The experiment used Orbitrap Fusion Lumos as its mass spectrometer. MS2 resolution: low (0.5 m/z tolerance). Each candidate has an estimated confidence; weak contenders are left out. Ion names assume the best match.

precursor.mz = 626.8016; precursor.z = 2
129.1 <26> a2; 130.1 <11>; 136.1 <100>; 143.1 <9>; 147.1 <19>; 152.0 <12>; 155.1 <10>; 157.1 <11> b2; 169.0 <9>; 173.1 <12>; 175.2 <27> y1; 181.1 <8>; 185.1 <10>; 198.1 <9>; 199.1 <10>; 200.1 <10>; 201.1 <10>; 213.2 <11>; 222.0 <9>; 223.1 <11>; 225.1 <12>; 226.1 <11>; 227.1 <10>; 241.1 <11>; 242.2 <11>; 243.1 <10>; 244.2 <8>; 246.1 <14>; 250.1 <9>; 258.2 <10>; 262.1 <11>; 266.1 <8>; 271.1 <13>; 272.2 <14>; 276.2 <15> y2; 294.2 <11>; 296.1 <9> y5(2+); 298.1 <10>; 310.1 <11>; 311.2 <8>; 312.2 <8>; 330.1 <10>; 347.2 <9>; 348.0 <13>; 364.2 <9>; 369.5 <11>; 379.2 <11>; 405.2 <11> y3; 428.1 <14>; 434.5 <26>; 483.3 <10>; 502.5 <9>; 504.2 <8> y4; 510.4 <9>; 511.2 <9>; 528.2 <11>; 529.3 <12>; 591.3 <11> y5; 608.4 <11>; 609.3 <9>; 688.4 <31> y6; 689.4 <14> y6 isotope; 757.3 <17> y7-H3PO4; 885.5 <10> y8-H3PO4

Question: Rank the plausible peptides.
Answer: VGLQS(+79.97)PSVETR, 99%

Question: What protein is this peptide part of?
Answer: Cullin-9 (Cul9, Q80TT8), residues 2436 to 2446.